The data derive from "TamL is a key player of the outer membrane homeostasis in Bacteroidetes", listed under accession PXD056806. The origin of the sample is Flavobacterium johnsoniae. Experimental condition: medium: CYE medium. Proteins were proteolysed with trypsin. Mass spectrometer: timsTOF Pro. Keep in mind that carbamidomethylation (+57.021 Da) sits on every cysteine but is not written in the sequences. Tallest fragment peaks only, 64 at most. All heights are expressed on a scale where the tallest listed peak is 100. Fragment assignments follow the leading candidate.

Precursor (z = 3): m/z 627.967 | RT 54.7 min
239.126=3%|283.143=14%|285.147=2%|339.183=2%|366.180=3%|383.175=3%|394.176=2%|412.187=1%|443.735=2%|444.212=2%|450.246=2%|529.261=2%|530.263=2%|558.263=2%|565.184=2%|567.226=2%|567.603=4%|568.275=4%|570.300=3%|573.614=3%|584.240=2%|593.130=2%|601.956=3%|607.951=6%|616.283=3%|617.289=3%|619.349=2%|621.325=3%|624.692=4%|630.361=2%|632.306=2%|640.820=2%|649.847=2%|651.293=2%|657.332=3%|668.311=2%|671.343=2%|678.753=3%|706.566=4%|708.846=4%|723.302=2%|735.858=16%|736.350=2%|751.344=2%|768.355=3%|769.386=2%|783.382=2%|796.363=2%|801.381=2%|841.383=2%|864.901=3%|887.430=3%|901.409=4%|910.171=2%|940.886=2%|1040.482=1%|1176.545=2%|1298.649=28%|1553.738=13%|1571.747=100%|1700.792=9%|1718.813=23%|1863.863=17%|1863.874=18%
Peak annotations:
mz,ion
283.14,a2
394.18,b3-H2O
412.19,b3
529.26,y8(2+)
558.26,y4
573.61,y15(3+)
584.24,b5
621.33,y10(2+)
640.82,y11-H2O(2+)
657.33,y5
735.86,y13(2+)
768.36,y6-H2O
901.41,y7
1040.48,y8-NH3
1298.65,y11
1553.74,y14-H2O
1571.75,y14
1700.79,y15-H2O
1718.81,y15
Call: YFTGDGALRDEVGYYR (high)
Calculated monoisotopic mass: 1880.8693 Da | Bond coverage: 9 of 15 | Residues whose order the peaks leave open: G4-D5, A7-L8, D10-E11, G13-R16